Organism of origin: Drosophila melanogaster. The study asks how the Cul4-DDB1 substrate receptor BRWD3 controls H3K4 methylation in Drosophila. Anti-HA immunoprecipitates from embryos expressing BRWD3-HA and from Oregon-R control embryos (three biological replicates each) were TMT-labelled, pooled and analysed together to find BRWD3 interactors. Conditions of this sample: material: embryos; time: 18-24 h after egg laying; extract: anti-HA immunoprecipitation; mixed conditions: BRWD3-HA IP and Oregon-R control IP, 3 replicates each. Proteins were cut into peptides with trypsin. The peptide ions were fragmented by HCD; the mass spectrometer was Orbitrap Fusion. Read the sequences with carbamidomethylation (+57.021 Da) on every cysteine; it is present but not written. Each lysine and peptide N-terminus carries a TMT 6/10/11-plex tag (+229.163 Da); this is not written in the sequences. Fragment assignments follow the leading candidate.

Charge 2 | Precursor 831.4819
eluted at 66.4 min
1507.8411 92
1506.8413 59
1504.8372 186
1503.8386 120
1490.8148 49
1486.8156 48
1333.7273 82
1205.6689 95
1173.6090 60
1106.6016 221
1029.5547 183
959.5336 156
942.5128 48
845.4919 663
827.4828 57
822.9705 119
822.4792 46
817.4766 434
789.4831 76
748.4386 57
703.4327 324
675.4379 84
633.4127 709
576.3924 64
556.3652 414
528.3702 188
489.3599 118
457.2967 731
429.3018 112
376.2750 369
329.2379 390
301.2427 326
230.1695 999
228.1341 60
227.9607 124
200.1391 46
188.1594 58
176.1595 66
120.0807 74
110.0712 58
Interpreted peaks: y1 (376.2750), y2 (489.3599), y3 (576.3924), y4 (633.4127), y5 (748.4386), y6 (845.4919), y7 (959.5336), y8 (1106.6016), y9 (1205.6689), y10 (1333.7273), b1 (329.2379), b2 (457.2967), b3 (556.3652), b4 (703.4327), b5 (817.4766), b7 (1029.5547), b9 (1173.6090), y6-H2O (827.4828), y7-NH3 (942.5128), a1 (301.2427), a2 (429.3018), a3 (528.3702), a4 (675.4379), a5 (789.4831), parent-H2O^2 (822.4792), parent-NH3^2 (822.9705), internal QV-CO (200.1391), internal QV (228.1341), F immonium (120.0807), cleaved tag (230.1695)
Proposed peptide: VQVFNPDGSLK, almost certain, 99%
Chemical formula: C70[13C]8H126N16[15N]2O21 | Precursor error: -3.7 ppm | Backbone bonds with an ion: 10 of 10 | Protein match: Protein wech (wech, Q9V4M2) | Position in protein: 574-584 | Protein's organism: Drosophila melanogaster | Precursor neutral mass: 1660.949 Da | Residues whose order the peaks leave open: none